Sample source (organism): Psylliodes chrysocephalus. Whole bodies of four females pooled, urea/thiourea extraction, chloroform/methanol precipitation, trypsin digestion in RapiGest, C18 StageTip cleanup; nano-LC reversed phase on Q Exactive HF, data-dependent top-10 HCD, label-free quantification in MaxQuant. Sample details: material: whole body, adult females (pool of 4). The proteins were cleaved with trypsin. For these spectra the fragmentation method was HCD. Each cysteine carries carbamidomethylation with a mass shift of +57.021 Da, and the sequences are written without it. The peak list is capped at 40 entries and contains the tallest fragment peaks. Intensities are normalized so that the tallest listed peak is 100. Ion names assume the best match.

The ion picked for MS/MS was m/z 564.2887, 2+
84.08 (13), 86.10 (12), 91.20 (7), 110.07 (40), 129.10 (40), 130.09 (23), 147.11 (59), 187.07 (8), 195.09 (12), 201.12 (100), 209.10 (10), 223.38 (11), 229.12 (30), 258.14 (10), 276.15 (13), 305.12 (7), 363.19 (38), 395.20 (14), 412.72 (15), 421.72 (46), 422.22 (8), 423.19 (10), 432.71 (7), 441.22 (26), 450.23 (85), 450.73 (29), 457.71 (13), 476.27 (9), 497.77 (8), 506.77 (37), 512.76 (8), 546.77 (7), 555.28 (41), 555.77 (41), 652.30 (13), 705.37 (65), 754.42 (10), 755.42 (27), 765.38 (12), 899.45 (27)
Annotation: 147.11 is y1 | 276.15 is y2 | 363.19 is y3 | 476.27 is y4 | 705.37 is y6 | 421.72 is y7^2 | 899.45 is y8 | 450.23 is y8^2 | 506.77 is y9^2 | 229.12 is b2 | 423.19 is b4 | 652.30 is b6 | 765.38 is b7 | 129.10 is y1-H2O | 130.09 is y1-NH3 | 412.72 is y7-H2O^2 | 441.22 is y8-H2O^2 | 497.77 is y9-H2O^2 | 201.12 is a2 | 258.14 is a3 | 395.20 is a4 | 555.28 is precursor-H2O^2 | 555.77 is precursor-NH3^2 | 195.09 is GH internal | 84.08 is immonium K-NH3 | 86.10 is immonium L/I | 110.07 is immonium H
Best hit: DLGHTQISEK
Probability: 99%
Competing matches: none in contention
Modified residues: none; Molecular formula: C47H78N14O18; Calculated mass: 1126.5619 Da; Matched intensity: 85%; Source protein: Uncharacterized protein (PSYICH_LOCUS9432, A0A9P0CXP6); Measured neutral mass: 1126.563 Da; Order not fixed by the main ion series: T5-Q6